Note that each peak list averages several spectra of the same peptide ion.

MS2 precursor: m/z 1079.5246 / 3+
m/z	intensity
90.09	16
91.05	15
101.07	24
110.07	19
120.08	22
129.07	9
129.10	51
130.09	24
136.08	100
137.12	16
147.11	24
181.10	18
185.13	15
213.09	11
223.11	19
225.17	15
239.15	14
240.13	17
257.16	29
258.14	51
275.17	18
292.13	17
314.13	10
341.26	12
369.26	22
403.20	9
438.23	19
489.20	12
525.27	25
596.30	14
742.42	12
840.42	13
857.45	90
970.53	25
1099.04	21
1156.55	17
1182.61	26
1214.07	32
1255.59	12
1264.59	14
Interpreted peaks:
- Y immonium, 136.08
- b7, 857.45
- y1-H2O, 129.10
- y2-NH3, 258.14
- b21++, 1214.07
- y2-H2O, 257.16
- b10, 1182.61
- y4, 525.27
- b8, 970.53
- Q immonium, 101.07
- y1-NH3, 130.09
- y1, 147.11
- b3, 369.26
- F immonium, 120.08
- b19++, 1099.04
- y3, 438.23
- y2, 275.17
- b20++, 1156.55
- internal YQ, 292.13
- internal LA, 185.13
- y5, 596.30
- b22++, 1264.59
- b7-NH3, 840.42
- b22-H2O++, 1255.59
- internal PFED, 489.20
- b6, 742.42
- a3, 341.26
- internal PD, 213.09
Match: RLVPFEDLPDEEVGSRELDDDTLASYQK (prob. 99%)
Formula: C140H218N36O52; Monoisotopic mass: 3235.5521 Da; Protein match: Glutamate synthase [NADPH] large chain (gltB, P09831); Location: 432-459; Species: Escherichia coli

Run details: The sample is from Escherichia coli. Peptide fragmentation: HCD.